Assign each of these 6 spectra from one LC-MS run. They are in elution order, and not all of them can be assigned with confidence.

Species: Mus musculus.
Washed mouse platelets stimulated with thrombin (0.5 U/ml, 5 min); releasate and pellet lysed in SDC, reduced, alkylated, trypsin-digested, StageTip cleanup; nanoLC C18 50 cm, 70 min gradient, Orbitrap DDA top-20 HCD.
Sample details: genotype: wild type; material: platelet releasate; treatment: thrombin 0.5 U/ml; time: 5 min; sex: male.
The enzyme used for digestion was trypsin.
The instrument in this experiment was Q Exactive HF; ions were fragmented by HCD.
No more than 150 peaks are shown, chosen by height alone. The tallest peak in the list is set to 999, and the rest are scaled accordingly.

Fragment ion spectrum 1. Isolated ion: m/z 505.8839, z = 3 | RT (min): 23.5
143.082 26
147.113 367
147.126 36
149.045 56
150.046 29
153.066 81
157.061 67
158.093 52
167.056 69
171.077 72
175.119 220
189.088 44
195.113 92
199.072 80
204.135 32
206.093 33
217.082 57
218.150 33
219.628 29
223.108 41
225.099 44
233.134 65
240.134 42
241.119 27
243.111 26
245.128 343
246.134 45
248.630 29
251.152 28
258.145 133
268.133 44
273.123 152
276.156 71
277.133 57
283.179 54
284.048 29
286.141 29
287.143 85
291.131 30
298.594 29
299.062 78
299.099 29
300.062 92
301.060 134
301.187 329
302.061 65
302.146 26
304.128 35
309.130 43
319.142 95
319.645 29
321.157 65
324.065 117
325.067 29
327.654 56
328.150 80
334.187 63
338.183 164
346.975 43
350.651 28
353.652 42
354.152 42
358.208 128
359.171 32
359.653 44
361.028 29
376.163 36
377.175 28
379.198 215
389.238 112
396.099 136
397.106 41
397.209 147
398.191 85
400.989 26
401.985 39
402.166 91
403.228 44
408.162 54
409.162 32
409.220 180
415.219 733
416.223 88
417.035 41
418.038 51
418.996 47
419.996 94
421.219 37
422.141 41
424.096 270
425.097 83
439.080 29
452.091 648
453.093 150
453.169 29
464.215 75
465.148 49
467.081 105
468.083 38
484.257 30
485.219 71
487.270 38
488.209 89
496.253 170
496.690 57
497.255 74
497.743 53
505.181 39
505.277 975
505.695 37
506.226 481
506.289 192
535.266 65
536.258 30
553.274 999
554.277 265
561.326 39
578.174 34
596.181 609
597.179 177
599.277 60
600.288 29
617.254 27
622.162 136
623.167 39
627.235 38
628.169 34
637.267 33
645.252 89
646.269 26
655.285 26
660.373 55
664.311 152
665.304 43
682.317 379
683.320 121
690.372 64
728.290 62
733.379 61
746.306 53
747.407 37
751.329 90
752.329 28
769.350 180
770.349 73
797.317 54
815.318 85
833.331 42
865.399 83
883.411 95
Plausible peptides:
  M(ox)LHSC(cam)TSEGSAYR picked at isotope +1 [probable]
  MLH(ox)SC(cam)TSEGSAYR picked at isotope +1 [unlikely]
Positional isomers that this scan does not fully resolve.
Chemical formula: C60H95N19O23S2
Calculated mass: 1513.6290 Da
Matched intensity: 26%
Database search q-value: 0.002
From protein: Hepatocyte growth factor activator serine protease (Hgfac, Q9R098)
Assignments under the best match:
| m/z | ion |
|---|---|
| 158.093 | y1-NH3 |
| 175.119 | y1 |
| 233.134 | a2 |
| 243.111 | b4 2+ |
| 248.630 | y4 2+ |
| 268.133 | y5-H2O 2+ |
| 321.157 | y2-NH3 |
| 334.187 | b3-CH4SO |
| 338.183 | y2 |
| 398.191 | b3 |
| 408.162 | b7-H2O 2+ |
| 409.220 | y3 |
| 421.219 | b4-CH4SO |
| 485.219 | b4 |
| 496.253 | y4 |
| 497.255 | y4 isotope |
| 535.266 | y5-H2O |
| 553.274 | y5 |
| 554.277 | y5 isotope |
| 617.254 | a5 |
| 627.235 | b5-H2O |
| 645.252 | b5 |
| 664.311 | y6-H2O |
| 682.317 | y6 |
| 683.320 | y6 isotope |
| 728.290 | b6-H2O |
| 746.306 | b6 |
| 769.350 | y7 |
| 770.349 | y7 isotope |
| 815.318 | b7-H2O |
| 833.331 | b7 |

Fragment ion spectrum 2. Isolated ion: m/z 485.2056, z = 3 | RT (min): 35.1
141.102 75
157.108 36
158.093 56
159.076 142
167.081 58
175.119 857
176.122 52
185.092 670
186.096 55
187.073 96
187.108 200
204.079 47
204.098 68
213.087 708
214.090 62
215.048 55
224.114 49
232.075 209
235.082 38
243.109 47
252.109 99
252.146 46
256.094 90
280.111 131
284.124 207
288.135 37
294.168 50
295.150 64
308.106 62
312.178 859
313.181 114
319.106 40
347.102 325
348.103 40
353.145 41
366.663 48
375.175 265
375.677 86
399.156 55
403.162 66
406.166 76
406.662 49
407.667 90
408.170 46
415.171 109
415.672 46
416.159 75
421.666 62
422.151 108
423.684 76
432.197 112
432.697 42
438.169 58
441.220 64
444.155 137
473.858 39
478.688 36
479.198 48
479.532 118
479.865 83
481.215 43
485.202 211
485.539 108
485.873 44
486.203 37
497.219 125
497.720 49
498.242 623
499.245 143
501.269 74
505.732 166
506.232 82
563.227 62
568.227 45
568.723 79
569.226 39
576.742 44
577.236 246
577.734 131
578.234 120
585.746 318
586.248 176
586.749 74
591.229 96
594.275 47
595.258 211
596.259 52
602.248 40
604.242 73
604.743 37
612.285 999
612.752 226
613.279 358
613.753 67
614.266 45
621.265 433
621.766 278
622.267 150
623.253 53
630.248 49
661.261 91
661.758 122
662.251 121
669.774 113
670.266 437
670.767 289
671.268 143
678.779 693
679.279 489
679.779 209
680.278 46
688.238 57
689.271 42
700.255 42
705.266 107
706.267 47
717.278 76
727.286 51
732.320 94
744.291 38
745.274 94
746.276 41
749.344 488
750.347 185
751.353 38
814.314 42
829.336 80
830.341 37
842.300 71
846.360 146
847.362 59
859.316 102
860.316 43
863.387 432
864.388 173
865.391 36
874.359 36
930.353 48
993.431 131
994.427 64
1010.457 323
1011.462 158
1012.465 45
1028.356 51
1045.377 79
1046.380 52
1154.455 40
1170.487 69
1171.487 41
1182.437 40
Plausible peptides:
  PDAC(cam)FNHNGEHR [confident]
Chemical formula: C59H84N22O20S
Calculated mass: 1452.5953 Da
Matched intensity: 79%
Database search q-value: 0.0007
From protein: Thrombospondin-1 (Thbs1, P35441)
Specificity: one end was not made by the enzyme
Assignments:
| m/z | ion |
|---|---|
| 157.108 | y1-H2O |
| 158.093 | y1-NH3 |
| 159.076 | internal DA-CO |
| 175.119 | y1 |
| 176.122 | y1 isotope |
| 185.092 | a2 |
| 186.096 | a2 isotope |
| 187.073 | internal DA |
| 204.079 | internal AC(cam)-CO |
| 213.087 | b2 |
| 214.090 | b2 isotope |
| 224.114 | internal NH-CO |
| 232.075 | internal AC(cam) |
| 252.109 | internal NH |
| 280.111 | internal C(cam)F-CO |
| 284.124 | b3 |
| 294.168 | y2-H2O |
| 295.150 | y2-NH3 |
| 308.106 | internal C(cam)F |
| 312.178 | y2 |
| 313.181 | y2 isotope |
| 347.102 | internal DAC(cam) |
| 348.103 | internal DAC(cam) isotope |
| 366.663 | y6-NH3 2+ |
| 375.175 | y6 2+ |
| 375.677 | y6 2+ isotope |
| 416.159 | a4 |
| 421.666 | b7 2+ |
| 422.151 | internal C(cam)FN |
| 423.684 | y7-NH3 2+ |
| 432.197 | y7 2+ |
| 432.697 | y7 2+ isotope |
| 441.220 | y3 |
| 444.155 | b4 |
| 478.688 | b8 2+ |
| 479.198 | precursor-H2O 3+ |
| 479.532 | precursor-NH3 3+ |
| 479.865 | precursor-NH3 3+ isotope |
| 481.215 | y4-NH3 |
| 497.219 | y8-NH3 2+ |
| 497.720 | y8-NH3 2+ isotope |
| 498.242 | y4 |
| 499.245 | y4 isotope |
| 505.732 | y8 2+ |
| 506.232 | y8 2+ isotope |
| 563.227 | a5 |
| 576.742 | y9-H2O 2+ |
| 577.236 | y9-NH3 2+ |
| 577.734 | y9-NH3 2+ isotope |
| 578.234 | y9-NH3 2+ 2nd isotope |
| 585.746 | y9 2+ |
| 586.248 | y9 2+ isotope |
| 586.749 | y9 2+ 2nd isotope |
| 591.229 | b5 |
| 594.275 | y5-H2O |
| 595.258 | y5-NH3 |
| 596.259 | y5-NH3 isotope |
| 612.285 | y5 |
| 612.752 | y10-NH3 2+ |
| 621.265 | y10 2+ |
| 621.766 | y10 2+ isotope |
| 622.267 | y10 2+ 2nd isotope |
| 669.774 | y11-H2O 2+ |
| 670.266 | y11-NH3 2+ |
| 670.767 | y11-NH3 2+ isotope |
| 671.268 | y11-NH3 2+ 2nd isotope |
| 678.779 | y11 2+ |
| 679.279 | y11 2+ isotope |
| 679.779 | y11 2+ 2nd isotope |
| 680.278 | y11 2+ 3rd isotope |
| 688.238 | b6-NH3 |
| 705.266 | b6 |
| 706.267 | b6 isotope |
| 732.320 | y6-NH3 |
| 749.344 | y6 |
| 750.347 | y6 isotope |
| 751.353 | y6 2nd isotope |
| 846.360 | y7-NH3 |
| 847.362 | y7-NH3 isotope |
| 863.387 | y7 |
| 864.388 | y7 isotope |
| 865.391 | y7 2nd isotope |
| 993.431 | y8-NH3 |
| 994.427 | y8-NH3 isotope |
| 1010.457 | y8 |
| 1011.462 | y8 isotope |
| 1012.465 | y8 2nd isotope |
| 1170.487 | y9 |
| 1171.487 | y9 isotope |

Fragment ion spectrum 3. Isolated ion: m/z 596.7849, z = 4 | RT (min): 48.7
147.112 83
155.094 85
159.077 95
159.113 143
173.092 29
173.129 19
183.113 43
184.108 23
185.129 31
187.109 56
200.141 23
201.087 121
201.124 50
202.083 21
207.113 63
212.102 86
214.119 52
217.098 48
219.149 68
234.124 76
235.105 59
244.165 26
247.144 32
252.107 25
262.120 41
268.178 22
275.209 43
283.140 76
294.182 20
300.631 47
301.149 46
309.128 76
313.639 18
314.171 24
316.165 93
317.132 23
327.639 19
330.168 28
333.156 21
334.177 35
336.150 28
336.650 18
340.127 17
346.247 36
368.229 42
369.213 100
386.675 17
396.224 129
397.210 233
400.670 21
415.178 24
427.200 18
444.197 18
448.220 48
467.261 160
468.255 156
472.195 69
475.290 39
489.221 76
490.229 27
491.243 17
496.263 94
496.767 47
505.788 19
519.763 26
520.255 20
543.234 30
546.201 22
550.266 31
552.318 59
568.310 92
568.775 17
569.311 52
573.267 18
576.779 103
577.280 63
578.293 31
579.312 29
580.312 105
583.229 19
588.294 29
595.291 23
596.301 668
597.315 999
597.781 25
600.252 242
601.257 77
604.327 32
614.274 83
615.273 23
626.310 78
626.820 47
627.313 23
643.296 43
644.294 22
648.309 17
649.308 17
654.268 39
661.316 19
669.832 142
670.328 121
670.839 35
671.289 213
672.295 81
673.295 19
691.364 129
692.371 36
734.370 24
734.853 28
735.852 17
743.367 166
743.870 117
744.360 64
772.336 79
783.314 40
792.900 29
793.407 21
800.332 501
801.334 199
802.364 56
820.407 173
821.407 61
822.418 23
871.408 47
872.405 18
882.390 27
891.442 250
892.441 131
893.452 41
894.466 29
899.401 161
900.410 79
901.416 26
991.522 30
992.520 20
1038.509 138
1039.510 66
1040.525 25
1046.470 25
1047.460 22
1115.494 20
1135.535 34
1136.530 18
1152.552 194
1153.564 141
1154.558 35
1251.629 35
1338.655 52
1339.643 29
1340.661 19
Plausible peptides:
  NH(cam)YQAEVFSVNFAESEEAKK [possible]
  (cam)-NHYQAEVFSVNFAESEEAKK [unlikely]
Positional isomers that this scan does not fully resolve.
Assignments under the best match:
| m/z | ion |
|---|---|
| 147.112 | y1 |
| 159.113 | internal SV-CO |
| 173.092 | internal AE-CO |
| 187.109 | internal SV |
| 200.141 | internal AK |
| 201.087 | internal AE |
| 214.119 | internal VN |
| 219.149 | internal VF-CO |
| 234.124 | internal NF-CO |
| 247.144 | internal VF |
| 262.120 | internal NF |
| 275.209 | y2 |
| 283.140 | internal SVN-H2O |
| 300.631 | b4 2+ |
| 301.149 | internal SVN |
| 309.128 | b2 |
| 316.165 | internal VFS-H2O |
| 327.639 | b5-NH3 2+ |
| 333.156 | internal NFA |
| 334.177 | internal VFS |
| 336.150 | b5 2+ |
| 336.650 | b5 2+ isotope |
| 346.247 | y3 |
| 400.670 | b6 2+ |
| 444.197 | a3 |
| 448.220 | internal FSVN |
| 472.195 | b3 |
| 475.290 | y4 |
| 519.763 | y9 2+ |
| 576.779 | y10 2+ |
| 577.280 | y10 2+ isotope |
| 583.229 | b4-NH3 |
| 600.252 | b4 |
| 601.257 | b4 isotope |
| 604.327 | y5 |
| 626.310 | y11 2+ |
| 643.296 | a5 |
| 644.294 | a5 isotope |
| 654.268 | b5-NH3 |
| 661.316 | y12-NH3 2+ |
| 669.832 | y12 2+ |
| 670.328 | y12 2+ isotope |
| 671.289 | b5 |
| 672.295 | b5 isotope |
| 673.295 | b5 2nd isotope |
| 691.364 | y6 |
| 692.371 | y6 isotope |
| 734.370 | y13-H2O 2+ |
| 734.853 | y13-NH3 2+ |
| 743.367 | y13 2+ |
| 743.870 | y13 2+ isotope |
| 772.336 | a6 |
| 783.314 | b6-NH3 |
| 792.900 | y14 2+ |
| 793.407 | y14 2+ isotope |
| 800.332 | b6 |
| 801.334 | b6 isotope |
| 820.407 | y7 |
| 821.407 | y7 isotope |
| 871.408 | a7 |
| 872.405 | a7 isotope |
| 891.442 | y8 |
| 892.441 | y8 isotope |
| 893.452 | y8 2nd isotope |
| 899.401 | b7 |
| 900.410 | b7 isotope |
| 901.416 | b7 2nd isotope |
| 1038.509 | y9 |
| 1039.510 | y9 isotope |
| 1046.470 | b8 |
| 1115.494 | b9-H2O |
| 1135.535 | y19 2+ |
| 1152.552 | y10 |
| 1153.564 | y10 isotope |
| 1154.558 | y10 2nd isotope |
| 1251.629 | y11 |
| 1338.655 | y12 |

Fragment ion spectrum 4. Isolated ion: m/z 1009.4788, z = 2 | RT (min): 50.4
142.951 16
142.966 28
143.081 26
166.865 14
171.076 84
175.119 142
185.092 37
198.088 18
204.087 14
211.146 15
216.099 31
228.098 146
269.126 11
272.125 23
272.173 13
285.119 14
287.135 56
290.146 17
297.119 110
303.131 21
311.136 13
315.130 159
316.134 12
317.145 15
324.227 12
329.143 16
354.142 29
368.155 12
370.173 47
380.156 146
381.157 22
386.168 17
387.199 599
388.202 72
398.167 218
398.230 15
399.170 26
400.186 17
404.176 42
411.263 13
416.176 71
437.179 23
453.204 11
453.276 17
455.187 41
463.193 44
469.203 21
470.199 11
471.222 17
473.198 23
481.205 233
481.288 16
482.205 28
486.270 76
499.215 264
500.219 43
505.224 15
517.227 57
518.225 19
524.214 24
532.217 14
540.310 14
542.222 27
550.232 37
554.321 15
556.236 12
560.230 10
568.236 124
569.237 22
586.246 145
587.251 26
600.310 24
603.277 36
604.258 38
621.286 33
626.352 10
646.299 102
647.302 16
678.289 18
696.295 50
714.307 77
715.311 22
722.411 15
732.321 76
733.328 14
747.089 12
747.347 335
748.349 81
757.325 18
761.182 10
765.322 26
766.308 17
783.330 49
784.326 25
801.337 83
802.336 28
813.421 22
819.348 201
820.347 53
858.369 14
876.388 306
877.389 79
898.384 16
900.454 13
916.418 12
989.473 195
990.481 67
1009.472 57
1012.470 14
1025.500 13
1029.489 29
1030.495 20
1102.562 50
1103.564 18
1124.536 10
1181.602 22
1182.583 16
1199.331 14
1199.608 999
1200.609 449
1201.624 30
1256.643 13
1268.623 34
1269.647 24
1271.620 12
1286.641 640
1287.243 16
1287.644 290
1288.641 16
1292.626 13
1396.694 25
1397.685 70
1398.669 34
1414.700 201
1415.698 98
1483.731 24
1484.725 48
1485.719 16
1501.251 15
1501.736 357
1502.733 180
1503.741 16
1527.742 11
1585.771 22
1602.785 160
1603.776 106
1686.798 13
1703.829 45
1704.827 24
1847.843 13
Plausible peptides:
  (+26)-SGGSTTSQSPLLETC(cam)VPDR [probable]
Calculated mass: 2016.9422 Da
Matched intensity: 81%
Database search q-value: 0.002
From protein: Prothrombin (F2, P00735)
Assignments:
| m/z | ion |
|---|---|
| 143.081 | a2 |
| 171.076 | b2 |
| 175.119 | y1 |
| 185.092 | internal SP |
| 198.088 | internal SQ-H2O |
| 211.146 | internal PL |
| 216.099 | internal SQ |
| 228.098 | b3 |
| 285.119 | internal SQS-H2O |
| 287.135 | a4 |
| 290.146 | y2 |
| 297.119 | b4-H2O |
| 303.131 | internal SQS |
| 315.130 | b4 |
| 316.134 | b4 isotope |
| 317.145 | internal TSQ |
| 324.227 | internal PLL |
| 370.173 | y3-NH3 |
| 387.199 | y3 |
| 388.202 | y3 isotope |
| 398.167 | b5-H2O |
| 399.170 | b5-H2O isotope |
| 400.186 | internal SQSP |
| 404.176 | internal TSQS |
| 411.263 | internal SPLL |
| 416.176 | b5 |
| 486.270 | y4 |
| 499.215 | b6-H2O |
| 500.219 | b6-H2O isotope |
| 517.227 | b6 |
| 554.321 | internal PLLET |
| 586.246 | b7-H2O |
| 587.251 | b7-H2O isotope |
| 600.310 | y10 2+ |
| 604.258 | b7 |
| 646.299 | y5 |
| 647.302 | y5 isotope |
| 714.307 | b8-H2O |
| 715.311 | b8-H2O isotope |
| 732.321 | b8 |
| 733.328 | b8 isotope |
| 747.347 | y6 |
| 748.349 | y6 isotope |
| 801.337 | b9-H2O |
| 802.336 | b9-H2O isotope |
| 819.348 | b9 |
| 820.347 | b9 isotope |
| 876.388 | y7 |
| 877.389 | y7 isotope |
| 898.384 | b10-H2O |
| 989.473 | y8 |
| 990.481 | y8 isotope |
| 1029.489 | b11 |
| 1030.495 | b11 isotope |
| 1102.562 | y9 |
| 1103.564 | y9 isotope |
| 1181.602 | y10-H2O |
| 1182.583 | y10-NH3 |
| 1199.608 | y10 |
| 1200.609 | y10 isotope |
| 1268.623 | y11-H2O |
| 1271.620 | b13 |
| 1286.641 | y11 |
| 1287.644 | y11 isotope |
| 1288.641 | y11 2nd isotope |
| 1396.694 | y12-H2O |
| 1397.685 | y12-NH3 |
| 1414.700 | y12 |
| 1415.698 | y12 isotope |
| 1483.731 | y13-H2O |
| 1501.736 | y13 |
| 1502.733 | y13 isotope |
| 1503.741 | y13 2nd isotope |
| 1602.785 | y14 |
| 1603.776 | y14 isotope |
| 1686.798 | y15-NH3 |
| 1703.829 | y15 |
| 1704.827 | y15 isotope |

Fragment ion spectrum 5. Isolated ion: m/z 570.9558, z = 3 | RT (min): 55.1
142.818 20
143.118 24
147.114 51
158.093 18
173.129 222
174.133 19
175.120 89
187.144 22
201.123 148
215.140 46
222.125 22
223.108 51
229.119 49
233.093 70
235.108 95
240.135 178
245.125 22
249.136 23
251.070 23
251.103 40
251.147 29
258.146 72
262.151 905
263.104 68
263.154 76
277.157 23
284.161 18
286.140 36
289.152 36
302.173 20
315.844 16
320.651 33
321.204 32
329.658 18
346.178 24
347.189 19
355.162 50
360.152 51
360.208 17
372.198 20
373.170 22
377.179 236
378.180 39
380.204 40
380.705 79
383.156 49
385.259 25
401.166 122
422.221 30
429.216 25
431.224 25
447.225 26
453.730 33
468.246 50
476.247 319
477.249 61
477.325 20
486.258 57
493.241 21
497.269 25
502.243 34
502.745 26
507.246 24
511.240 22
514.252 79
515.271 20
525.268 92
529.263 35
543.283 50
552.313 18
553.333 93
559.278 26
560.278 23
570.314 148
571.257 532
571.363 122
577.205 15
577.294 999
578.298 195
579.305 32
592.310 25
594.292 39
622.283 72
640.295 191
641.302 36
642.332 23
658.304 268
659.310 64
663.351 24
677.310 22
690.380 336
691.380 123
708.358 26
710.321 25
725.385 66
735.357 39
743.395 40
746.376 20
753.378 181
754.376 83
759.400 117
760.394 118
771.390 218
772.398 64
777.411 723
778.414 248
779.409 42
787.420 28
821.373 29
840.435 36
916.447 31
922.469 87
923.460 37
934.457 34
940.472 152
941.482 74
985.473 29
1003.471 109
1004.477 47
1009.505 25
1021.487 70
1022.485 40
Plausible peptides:
  VIMSC(cam)KSQSSLLN(deam)SR [possible]
  VIMSC(cam)KSSQSLLN(deam)SR [unlikely]
These differ by one swap of neighbours.
Assignments under the best match:
| m/z | ion |
|---|---|
| 158.093 | y1-NH3 |
| 175.120 | y1 |
| 245.125 | y2-NH3 |
| 262.151 | y2 |
| 263.154 | y2 isotope |
| 302.173 | y5 2+ |
| 360.152 | y3-NH3 |
| 377.179 | y3 |
| 378.180 | y3 isotope |
| 380.204 | y7-H2O 2+ |
| 431.224 | b4 |
| 502.243 | b9-H2O 2+ |
| 502.745 | b9-H2O 2+ isotope |
| 511.240 | b9 2+ |
| 690.380 | y6 |
| 691.380 | y6 isotope |
| 759.400 | y7-H2O |
| 760.394 | y7-NH3 |
| 777.411 | y7 |
| 778.414 | y7 isotope |
| 916.447 | b8-H2O |
| 934.457 | b8 |
| 1003.471 | b9-H2O |
| 1004.477 | b9-H2O isotope |
| 1021.487 | b9 |
| 1022.485 | b9 isotope |

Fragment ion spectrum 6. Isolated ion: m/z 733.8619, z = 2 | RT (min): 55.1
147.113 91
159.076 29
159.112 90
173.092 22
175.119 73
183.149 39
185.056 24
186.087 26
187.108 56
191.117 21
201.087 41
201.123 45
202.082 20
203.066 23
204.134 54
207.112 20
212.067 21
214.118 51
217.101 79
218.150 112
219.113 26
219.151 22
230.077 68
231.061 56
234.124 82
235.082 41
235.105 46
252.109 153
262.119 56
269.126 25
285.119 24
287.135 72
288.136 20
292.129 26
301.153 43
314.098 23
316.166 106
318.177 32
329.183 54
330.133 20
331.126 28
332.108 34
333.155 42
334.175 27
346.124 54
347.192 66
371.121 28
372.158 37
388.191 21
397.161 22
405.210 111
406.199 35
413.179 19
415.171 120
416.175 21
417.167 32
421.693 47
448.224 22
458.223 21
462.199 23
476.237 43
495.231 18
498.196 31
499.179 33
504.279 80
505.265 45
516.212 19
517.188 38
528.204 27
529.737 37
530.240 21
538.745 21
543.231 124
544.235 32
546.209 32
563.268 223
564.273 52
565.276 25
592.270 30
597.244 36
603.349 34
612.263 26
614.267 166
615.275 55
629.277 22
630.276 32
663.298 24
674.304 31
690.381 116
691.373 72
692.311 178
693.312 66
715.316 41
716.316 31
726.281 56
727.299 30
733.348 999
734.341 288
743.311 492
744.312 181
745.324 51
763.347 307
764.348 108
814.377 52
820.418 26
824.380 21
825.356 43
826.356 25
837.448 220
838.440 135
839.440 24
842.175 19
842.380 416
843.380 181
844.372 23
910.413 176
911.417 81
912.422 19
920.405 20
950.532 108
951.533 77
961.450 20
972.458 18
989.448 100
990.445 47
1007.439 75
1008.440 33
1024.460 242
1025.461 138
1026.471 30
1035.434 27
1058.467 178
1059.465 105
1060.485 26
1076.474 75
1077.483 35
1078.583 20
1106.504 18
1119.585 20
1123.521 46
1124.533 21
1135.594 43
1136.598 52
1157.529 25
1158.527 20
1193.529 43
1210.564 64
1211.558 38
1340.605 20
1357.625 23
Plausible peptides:
  DN(deam)TGQIFSVVSNGK [probable]
  DNTGQ(deam)IFSVVSNGK [unlikely]
Positional isomers that this scan does not fully resolve.
Chemical formula: C62H99N17O24
Calculated mass: 1465.7049 Da
Matched intensity: 13%
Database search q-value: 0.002
From protein: Thrombospondin-1 (Thbs1, P35441)
Assignments under the best match:
| m/z | ion |
|---|---|
| 147.113 | y1 |
| 187.108 | y2-NH3 |
| 203.066 | a2 |
| 204.134 | y2 |
| 231.061 | b2 |
| 301.153 | y3-NH3 |
| 314.098 | b3-H2O |
| 318.177 | y3 |
| 332.108 | b3 |
| 371.121 | b4-H2O |
| 405.210 | y4 |
| 499.179 | b5-H2O |
| 504.279 | y5 |
| 517.188 | b5 |
| 603.349 | y6 |
| 612.263 | b6-H2O |
| 630.276 | b6 |
| 690.381 | y7 |
| 820.418 | y8-NH3 |
| 837.448 | y8 |
| 950.532 | y9 |
| 951.533 | y9 isotope |
| 1078.583 | y10 |